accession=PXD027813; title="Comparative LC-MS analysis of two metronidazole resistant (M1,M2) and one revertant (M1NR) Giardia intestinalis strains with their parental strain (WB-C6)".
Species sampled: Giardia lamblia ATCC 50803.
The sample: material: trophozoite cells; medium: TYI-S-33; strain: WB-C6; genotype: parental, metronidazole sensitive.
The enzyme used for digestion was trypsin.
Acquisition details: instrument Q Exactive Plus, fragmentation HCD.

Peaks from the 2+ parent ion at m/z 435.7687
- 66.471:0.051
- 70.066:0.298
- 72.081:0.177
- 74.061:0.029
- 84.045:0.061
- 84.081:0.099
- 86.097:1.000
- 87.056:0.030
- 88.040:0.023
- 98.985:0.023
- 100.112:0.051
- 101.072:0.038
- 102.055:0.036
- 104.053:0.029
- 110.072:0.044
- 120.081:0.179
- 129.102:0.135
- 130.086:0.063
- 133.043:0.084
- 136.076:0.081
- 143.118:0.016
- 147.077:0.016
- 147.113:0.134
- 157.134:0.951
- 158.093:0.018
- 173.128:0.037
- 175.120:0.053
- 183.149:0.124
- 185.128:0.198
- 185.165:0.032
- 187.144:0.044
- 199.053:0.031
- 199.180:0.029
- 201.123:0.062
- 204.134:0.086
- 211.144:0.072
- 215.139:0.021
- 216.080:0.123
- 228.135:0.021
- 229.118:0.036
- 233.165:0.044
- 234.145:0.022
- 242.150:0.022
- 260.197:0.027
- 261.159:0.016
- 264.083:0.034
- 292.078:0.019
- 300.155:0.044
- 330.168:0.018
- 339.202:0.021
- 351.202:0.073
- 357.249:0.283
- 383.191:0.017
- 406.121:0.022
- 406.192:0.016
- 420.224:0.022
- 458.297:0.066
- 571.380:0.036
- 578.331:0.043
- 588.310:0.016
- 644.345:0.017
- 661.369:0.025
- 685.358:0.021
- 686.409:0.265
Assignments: 70.07 is Imm-P | 74.06 is Imm-T | 84.08 is Imm-K-NH3 | 86.10 is Imm-L/I | 88.04 is Imm-D | 129.10 is y1-H2O | 130.09 is y1-NH3 | 147.11 is y1 | 157.13 is a2 | 183.15 is int. PL-CO | 185.13 is b2 | 187.14 is int. IT-CO | 201.12 is int. ID-CO | 211.14 is int. PL | 215.14 is int. IT | 229.12 is int. ID | 260.20 is y2 | 300.16 is b3 | 330.17 is int. DIT | 357.25 is y3 | 458.30 is y4 | 571.38 is y5 | 686.41 is y6
Candidate: AIDITPLK - near certain, 99%
Modified residues: none | Calculated mass: 869.5222 Da | Bond coverage: 6 of 7 | Taxon: Giardia intestinalis | Measured neutral mass: 869.523 Da | Peptide ends: one end was not made by the enzyme | Residues the ladder does not order: A1-I2